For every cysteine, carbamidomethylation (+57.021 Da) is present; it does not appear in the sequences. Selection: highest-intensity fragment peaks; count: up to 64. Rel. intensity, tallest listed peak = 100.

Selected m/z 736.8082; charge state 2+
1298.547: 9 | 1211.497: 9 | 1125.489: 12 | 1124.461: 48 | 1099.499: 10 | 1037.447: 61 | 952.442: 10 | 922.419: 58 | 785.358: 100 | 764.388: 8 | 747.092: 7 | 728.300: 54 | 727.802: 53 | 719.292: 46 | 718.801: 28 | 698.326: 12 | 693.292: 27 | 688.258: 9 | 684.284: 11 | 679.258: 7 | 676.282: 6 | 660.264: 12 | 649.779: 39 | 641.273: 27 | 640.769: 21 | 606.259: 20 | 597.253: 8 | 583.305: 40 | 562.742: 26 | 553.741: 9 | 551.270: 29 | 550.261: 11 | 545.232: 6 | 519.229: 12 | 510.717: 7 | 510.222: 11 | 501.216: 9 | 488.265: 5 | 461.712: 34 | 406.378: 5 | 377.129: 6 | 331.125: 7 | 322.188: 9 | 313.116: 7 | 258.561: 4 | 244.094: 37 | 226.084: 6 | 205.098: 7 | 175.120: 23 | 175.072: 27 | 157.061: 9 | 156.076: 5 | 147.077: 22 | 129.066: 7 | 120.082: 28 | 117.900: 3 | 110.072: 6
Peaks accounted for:
110.07	imm H
120.08	imm F
147.08	a2
157.06	b2-H2O
175.07	b2
175.12	y1
244.09	b3-H2O
322.19	y2
331.13	b4-H2O
377.13	internal SSSN[Deamidated]
461.71	y7++
510.22	y8-H2O++
510.72	y8-NH3++
519.23	y8++
553.74	y9-H2O++
562.74	y9++
583.31	y4
597.25	y10-H2O++
606.26	y10++
640.77	y11-H2O++
641.27	y11-H2O++ M+1
649.78	y11++
660.26	a7
684.28	y12-H2O++
688.26	b7
693.29	y12++
698.33	y5
727.80	precursor-H2O++
728.30	precursor-NH3++
785.36	y6
922.42	y7
1037.45	y8
1211.50	y10
1298.55	y11
Proposed peptide: SSSSSN[Deamidated]HSDNFFR
Match probability: 99%
Next best: none close
Modifications: deamidation on N6 | Protein: Phosphatidylinositol-3,5-bisphosphate 3-phosphatase MTMR14 (MTMR14, Q8NCE2) | Organism: Homo sapiens | Order taken from the database: N10-F11

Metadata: Sample source (organism): Homo sapiens. Fragmentation was carried out by HCD.